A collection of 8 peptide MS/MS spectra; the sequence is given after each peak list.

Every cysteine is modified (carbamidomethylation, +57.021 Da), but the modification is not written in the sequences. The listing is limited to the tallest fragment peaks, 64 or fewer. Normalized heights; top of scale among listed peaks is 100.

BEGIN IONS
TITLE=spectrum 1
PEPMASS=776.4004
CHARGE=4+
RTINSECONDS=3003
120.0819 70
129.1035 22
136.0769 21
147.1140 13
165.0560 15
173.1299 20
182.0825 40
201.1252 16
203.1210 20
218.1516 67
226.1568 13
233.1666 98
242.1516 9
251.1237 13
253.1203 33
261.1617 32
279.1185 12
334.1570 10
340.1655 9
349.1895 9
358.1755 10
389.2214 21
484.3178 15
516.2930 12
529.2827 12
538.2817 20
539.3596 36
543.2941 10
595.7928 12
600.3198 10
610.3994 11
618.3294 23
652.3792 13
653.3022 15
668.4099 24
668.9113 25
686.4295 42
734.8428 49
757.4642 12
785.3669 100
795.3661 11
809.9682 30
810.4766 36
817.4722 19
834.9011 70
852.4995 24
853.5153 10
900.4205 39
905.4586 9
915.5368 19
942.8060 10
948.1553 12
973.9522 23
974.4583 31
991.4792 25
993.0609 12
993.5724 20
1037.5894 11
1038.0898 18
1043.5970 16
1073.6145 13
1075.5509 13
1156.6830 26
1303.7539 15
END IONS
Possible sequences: {"FIQSAAPKSLLFMVTYDDGSTRLNNDAK": 0.99}
PTMs: none
Mass error: +7.5 ppm
Matched intensity: 65%
Assignments: 147.1140 = y1; 218.1516 = y2; 1075.5509 = y10; 538.2817 = y10++; 595.7928 = y11++; 734.8428 = y13++; 785.3669 = y14++; 834.9011 = y15++; 900.4205 = y16++; 973.9522 = y17++; 905.4586 = y25+++; 948.1553 = y26+++; 261.1617 = b2; 389.2214 = b3; 618.3294 = b6; 1043.5970 = b10; 1156.6830 = b11; 1303.7539 = b12; 652.3792 = b12++; 129.1035 = y1-H2O; 201.1252 = y2-NH3; 529.2827 = b5-H2O; 600.3198 = b6-H2O; 233.1666 = a2; 226.1568 = internal PK; 242.1516 = internal IQ; 251.1237 = internal FM-CO; 279.1185 = internal FM; 358.1755 = internal QSAA; 539.3596 = internal PKSLL; 686.4295 = internal PKSLLF; 120.0819 = F immonium; 136.0769 = Y immonium; 974.4583 = y17++ iso1

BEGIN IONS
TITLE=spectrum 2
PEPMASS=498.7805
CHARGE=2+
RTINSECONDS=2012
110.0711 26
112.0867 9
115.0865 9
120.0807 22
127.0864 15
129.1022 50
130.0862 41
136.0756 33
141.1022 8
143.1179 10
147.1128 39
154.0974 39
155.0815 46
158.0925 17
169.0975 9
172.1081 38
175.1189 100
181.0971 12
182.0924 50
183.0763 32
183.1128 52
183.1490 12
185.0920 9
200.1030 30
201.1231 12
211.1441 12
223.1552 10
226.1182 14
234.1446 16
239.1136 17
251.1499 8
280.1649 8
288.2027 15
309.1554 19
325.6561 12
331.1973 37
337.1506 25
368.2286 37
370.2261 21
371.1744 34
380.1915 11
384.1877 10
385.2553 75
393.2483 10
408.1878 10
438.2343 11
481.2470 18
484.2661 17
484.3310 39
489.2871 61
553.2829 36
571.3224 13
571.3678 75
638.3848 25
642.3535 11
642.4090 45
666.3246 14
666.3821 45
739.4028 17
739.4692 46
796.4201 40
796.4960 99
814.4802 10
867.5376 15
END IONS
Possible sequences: {"QAGPASVPLR as its M+1 isotope": 0.90}
PTMs: none
Matched intensity: 28%
Assignments: 175.1189 = y1; 288.2027 = y2; 385.2553 = y3; 370.2261 = y7++; 200.1030 = b2; 158.0925 = y1-NH3; 368.2286 = y3-NH3; 182.0924 = b2-H2O; 183.0763 = b2-NH3; 239.1136 = b3-H2O; 337.1506 = b4-NH3; 408.1878 = b5-NH3; 172.1081 = a2; 226.1182 = internal AGP; 112.0867 = R-NH3 immonium

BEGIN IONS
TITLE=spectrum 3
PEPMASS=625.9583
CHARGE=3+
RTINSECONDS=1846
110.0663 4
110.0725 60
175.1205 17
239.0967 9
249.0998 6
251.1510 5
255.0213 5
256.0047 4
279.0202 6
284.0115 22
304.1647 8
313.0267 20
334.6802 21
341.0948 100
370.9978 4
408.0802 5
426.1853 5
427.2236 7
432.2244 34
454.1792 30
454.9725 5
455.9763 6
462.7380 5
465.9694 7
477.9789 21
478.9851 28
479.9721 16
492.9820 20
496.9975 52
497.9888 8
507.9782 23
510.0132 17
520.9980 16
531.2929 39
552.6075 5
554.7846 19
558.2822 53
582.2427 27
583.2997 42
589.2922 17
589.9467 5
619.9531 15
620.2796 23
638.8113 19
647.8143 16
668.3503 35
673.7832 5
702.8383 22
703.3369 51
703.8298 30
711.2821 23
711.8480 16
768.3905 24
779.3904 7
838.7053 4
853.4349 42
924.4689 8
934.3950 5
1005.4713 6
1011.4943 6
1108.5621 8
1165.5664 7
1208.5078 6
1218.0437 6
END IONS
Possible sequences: {"(+43.01)-CHLQEGPSAGQHVQER": 0.99}
PTMs: carbamylation on the N-terminus
Mass error: +4.7 ppm
Matched intensity: 57%
Assignments: 175.1205 = y1; 304.1647 = y2; 432.2244 = y3; 531.2929 = y4; 668.3503 = y5; 334.6802 = y5++; 853.4349 = y7; 427.2236 = y7++; 924.4689 = y8; 462.7380 = y8++; 1011.4943 = y9; 1108.5621 = y10; 554.7846 = y10++; 1165.5664 = y11; 583.2997 = y11++; 647.8143 = y12++; 711.8480 = y13++; 768.3905 = y14++; 558.2822 = y15+++; 582.2427 = b4; 711.2821 = b5; 1208.5078 = b11; 779.3904 = y6-NH3; 638.8113 = y12-H2O++; 702.8383 = y13-H2O++; 703.3369 = y13-NH3++; 934.3950 = b8-H2O; 426.1853 = a3; 619.9531 = precursor-H2O+++; 620.2796 = precursor-NH3+++; 251.1510 = internal HL; 110.0725 = H immonium

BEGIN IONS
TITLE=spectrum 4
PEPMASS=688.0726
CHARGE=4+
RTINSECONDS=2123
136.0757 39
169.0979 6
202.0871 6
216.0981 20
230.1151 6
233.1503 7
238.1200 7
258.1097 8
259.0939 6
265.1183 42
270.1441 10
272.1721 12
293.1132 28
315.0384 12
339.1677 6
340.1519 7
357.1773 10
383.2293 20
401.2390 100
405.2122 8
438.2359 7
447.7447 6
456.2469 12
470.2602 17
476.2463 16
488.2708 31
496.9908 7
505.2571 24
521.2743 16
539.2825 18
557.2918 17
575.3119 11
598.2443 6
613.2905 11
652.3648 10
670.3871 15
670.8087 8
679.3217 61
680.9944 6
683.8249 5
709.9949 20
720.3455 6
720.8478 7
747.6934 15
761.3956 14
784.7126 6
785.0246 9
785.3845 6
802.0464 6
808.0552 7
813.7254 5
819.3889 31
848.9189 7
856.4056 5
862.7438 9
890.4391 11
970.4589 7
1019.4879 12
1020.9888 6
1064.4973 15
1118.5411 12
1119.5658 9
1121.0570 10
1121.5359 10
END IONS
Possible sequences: {"YESQLSTNEEKVDTDDRTEGYLR as its M+1 isotope": 0.90}
PTMs: none
Matched intensity: 31%
Assignments: 447.7447 = y7++; 505.2571 = y8++; 613.2905 = y10++; 670.8087 = y11++; 720.3455 = y12++; 848.9189 = y14++; 970.4589 = y16++; 1020.9888 = y17++; 680.9944 = y17+++; 1064.4973 = y18++; 709.9949 = y18+++; 1121.0570 = y19++; 747.6934 = y19+++; 819.3889 = y21+++; 293.1132 = b2; 265.1183 = a2; 136.0757 = Y immonium; 720.8478 = y12++ iso1

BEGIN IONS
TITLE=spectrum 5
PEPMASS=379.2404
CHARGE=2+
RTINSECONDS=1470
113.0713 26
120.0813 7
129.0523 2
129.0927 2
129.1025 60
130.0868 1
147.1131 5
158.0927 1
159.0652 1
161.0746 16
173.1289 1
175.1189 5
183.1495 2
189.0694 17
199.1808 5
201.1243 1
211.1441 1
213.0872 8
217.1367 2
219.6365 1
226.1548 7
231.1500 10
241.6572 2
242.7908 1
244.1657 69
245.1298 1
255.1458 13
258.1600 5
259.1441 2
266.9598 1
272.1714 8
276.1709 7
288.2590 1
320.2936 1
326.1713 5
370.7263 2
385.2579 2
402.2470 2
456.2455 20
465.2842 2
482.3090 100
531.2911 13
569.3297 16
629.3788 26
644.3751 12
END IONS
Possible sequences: {"KFPLPR": 0.99}
PTMs: none
Mass error: +2.1 ppm
Matched intensity: 37%
Assignments: 175.1189 = y1; 272.1714 = y2; 385.2579 = y3; 482.3090 = y4; 241.6572 = y4++; 629.3788 = y5; 276.1709 = b2; 158.0927 = y1-NH3; 255.1458 = y2-NH3; 465.2842 = y4-NH3; 258.1600 = b2-H2O; 259.1441 = b2-NH3; 370.7263 = precursor-NH3++; 120.0813 = F immonium

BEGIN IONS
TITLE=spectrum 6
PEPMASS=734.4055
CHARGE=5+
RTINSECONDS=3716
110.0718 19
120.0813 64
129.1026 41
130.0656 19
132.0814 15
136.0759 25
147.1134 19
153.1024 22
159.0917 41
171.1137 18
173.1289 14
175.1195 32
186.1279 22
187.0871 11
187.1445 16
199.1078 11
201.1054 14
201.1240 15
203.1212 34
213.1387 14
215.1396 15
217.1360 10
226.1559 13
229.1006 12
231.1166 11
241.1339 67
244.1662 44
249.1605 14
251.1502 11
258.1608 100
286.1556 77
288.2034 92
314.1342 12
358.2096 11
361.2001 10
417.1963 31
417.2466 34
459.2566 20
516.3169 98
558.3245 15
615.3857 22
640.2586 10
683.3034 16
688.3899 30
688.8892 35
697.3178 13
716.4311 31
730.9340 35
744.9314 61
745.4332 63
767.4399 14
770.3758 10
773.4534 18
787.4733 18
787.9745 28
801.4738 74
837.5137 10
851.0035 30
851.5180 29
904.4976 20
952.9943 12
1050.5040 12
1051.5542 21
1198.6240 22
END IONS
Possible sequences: {"TIVRFNRPFLMIIVPTDTQNIFFMSKVTNPK": 0.90}
PTMs: none
Mass error: +3.5 ppm
Matched intensity: 36%
Assignments: 147.1134 = y1; 244.1662 = y2; 358.2096 = y3; 459.2566 = y4; 558.3245 = y5; 773.4534 = y7; 904.4976 = y8; 1051.5542 = y9; 1198.6240 = y10; 215.1396 = b2; 688.3899 = b11++; 744.9314 = b12++; 801.4738 = b13++; 851.0035 = b14++; 129.1026 = y1-H2O; 226.1559 = y2-H2O; 187.1445 = a2; 314.1342 = internal PTD; 120.0813 = F immonium; 688.8892 = b11++ iso1; 745.4332 = b12++ iso1

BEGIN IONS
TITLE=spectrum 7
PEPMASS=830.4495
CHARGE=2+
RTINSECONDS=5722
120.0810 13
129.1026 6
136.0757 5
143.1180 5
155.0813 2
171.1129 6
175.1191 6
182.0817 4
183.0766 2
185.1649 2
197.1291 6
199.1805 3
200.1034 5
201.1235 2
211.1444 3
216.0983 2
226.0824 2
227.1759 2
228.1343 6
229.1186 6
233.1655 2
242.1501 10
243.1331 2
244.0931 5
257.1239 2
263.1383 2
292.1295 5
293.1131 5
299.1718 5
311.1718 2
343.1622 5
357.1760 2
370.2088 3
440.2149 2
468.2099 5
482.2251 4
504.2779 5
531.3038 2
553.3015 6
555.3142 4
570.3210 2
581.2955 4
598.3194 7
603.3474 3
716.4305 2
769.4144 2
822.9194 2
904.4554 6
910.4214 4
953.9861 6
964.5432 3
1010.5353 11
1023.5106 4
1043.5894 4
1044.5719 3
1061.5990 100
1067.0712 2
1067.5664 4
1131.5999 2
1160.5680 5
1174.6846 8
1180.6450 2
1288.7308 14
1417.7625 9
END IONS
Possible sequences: {"AAVENLPTFLVELSR as its M+1 isotope": 0.90}
PTMs: none
Matched intensity: 66%
Assignments: 175.1191 = y1; 504.2779 = y4; 603.3474 = y5; 716.4305 = y6; 964.5432 = y8; 1061.5990 = y9; 531.3038 = y9++; 1174.6846 = y10; 1288.7308 = y11; 1417.7625 = y12; 242.1501 = b3; 598.3194 = b6; 1043.5894 = y9-H2O; 1044.5719 = y9-NH3; 468.2099 = b5-NH3; 581.2955 = b6-NH3; 570.3210 = a6; 143.1180 = internal AV-CO; 171.1129 = internal AV; 201.1235 = internal LS; 211.1444 = internal LP; 216.0983 = internal EN-CO; 226.0824 = internal EN-H2O; 228.1343 = internal NL; 229.1186 = internal VE; 243.1331 = internal EL; 244.0931 = internal EN; 343.1622 = internal VEN; 357.1760 = internal ENL; 120.0810 = F immonium

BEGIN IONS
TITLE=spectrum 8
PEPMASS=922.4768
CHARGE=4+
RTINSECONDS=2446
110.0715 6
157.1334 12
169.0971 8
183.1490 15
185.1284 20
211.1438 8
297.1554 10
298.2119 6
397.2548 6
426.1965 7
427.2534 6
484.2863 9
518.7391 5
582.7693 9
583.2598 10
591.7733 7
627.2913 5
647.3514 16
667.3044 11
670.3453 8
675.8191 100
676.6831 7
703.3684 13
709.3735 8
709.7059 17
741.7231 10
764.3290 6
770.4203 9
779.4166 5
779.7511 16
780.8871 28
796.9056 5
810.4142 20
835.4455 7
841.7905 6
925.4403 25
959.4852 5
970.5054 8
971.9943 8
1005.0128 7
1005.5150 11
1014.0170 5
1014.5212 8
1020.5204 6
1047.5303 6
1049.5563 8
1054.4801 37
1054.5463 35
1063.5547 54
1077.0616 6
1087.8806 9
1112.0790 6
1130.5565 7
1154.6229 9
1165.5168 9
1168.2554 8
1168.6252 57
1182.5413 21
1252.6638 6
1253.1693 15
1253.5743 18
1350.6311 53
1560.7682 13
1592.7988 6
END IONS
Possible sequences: {"LALEQQQWLHAHHPLHSVPLPAQEDYYSHLK as its M+1 isotope": 0.90}
PTMs: none
Matched intensity: 88%
Assignments: 397.2548 = y3; 484.2863 = y4; 647.3514 = y5; 810.4142 = y6; 925.4403 = y7; 1054.4801 = y8; 1182.5413 = y9; 591.7733 = y9++; 1253.5743 = y10; 627.2913 = y10++; 1350.6311 = y11; 675.8191 = y11++; 1560.7682 = y13; 780.8871 = y13++; 1047.5303 = y18++; 185.1284 = b2; 298.2119 = b3; 427.2534 = b4; 1592.7988 = b13; 796.9056 = b13++; 970.5054 = b16++; 1014.0170 = b17++; 1063.5547 = b18++; 709.3735 = b18+++; 1112.0790 = b19++; 741.7231 = b19+++; 1168.6252 = b20++; 779.4166 = b20+++; 1252.6638 = b22++; 835.4455 = b22+++; 959.4852 = b25+++; 518.7391 = y8-H2O++; 1165.5168 = y9-NH3; 582.7693 = y9-H2O++; 583.2598 = y9-NH3++; 667.3044 = y11-NH3++; 1005.0128 = b17-H2O++; 1005.5150 = b17-NH3++; 1054.5463 = b18-H2O++; 157.1334 = a2; 169.0971 = internal PA; 183.1490 = internal PL-CO; 211.1438 = internal PL; 297.1554 = internal PAQ; 426.1965 = internal PAQE; 110.0715 = H immonium; 709.7059 = b18+++ iso1; 779.7511 = b20+++ iso1; 1014.5212 = b17++ iso1; 1253.1693 = b22++ iso1

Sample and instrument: The material is from Homo sapiens. Enzymatic digestion was performed using trypsin. Fragmentation mode: HCD.